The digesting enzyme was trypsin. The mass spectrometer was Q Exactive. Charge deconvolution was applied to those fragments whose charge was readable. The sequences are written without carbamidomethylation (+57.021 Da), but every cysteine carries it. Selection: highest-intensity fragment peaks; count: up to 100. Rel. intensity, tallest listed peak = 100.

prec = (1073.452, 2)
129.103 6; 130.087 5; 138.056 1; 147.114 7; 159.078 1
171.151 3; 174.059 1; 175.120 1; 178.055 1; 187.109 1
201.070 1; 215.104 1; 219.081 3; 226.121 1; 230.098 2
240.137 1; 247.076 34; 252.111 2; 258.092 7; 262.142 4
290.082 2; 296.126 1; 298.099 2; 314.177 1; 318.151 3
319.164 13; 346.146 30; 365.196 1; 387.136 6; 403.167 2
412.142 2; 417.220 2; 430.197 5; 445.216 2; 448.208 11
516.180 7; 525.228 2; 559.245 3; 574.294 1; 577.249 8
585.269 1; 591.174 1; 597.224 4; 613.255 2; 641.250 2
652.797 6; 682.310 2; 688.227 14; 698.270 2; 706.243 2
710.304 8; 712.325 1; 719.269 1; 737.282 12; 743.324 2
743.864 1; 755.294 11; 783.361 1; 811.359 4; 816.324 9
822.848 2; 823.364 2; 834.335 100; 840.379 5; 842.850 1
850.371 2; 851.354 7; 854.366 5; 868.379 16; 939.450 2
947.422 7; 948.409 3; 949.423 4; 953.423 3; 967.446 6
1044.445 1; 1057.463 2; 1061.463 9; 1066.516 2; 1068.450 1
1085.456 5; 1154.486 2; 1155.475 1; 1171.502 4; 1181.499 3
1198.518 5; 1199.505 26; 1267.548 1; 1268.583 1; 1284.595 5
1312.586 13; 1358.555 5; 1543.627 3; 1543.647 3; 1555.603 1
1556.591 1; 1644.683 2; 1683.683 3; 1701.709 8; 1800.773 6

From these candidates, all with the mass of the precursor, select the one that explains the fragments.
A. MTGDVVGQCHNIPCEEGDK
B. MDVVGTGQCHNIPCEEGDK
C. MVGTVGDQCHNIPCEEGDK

Choice B (MDVVGTGQCHNIPCEEGDK).

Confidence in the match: firm
Fragment assignments:
129.103: y1-H2O
130.087: y1-NH3
147.114: y1
159.078: int(GT)
187.109: int(DV-CO)
215.104: int(DV)
219.081: a2
230.098: int(PC-CO)
247.076: b2
252.111: int(HN)
258.092: int(PC)
262.142: y2
290.082: int(CE)
298.099: int(CH)
318.151: a3
319.164: y3
346.146: b3
365.196: int(HNI)
387.136: int(PCE)
412.142: int(CHN)
417.220: a4
430.197: y4-H2O
445.216: b4
448.208: y4
516.180: int(PCEE)
525.228: int(CHNI)
559.245: y5-H2O
577.249: y5
585.269: b6-H2O
688.227: int(PCEEGD)
719.269: y6-H2O
737.282: y6
816.324: y7-H2O
822.848: y14++
834.335: y7
842.850: y15-NH3++
851.354: y15++
947.422: y8
1044.445: y9-NH3
1057.463: a10
1061.463: y9
1085.456: b10
1171.502: a11
1181.499: b11-H2O
1198.518: y10
1199.505: b11
1284.595: a12
1312.586: b12
1358.555: y11
1543.627: y13
1644.683: y14
1683.683: y15-H2O
1701.709: y15
1800.773: y16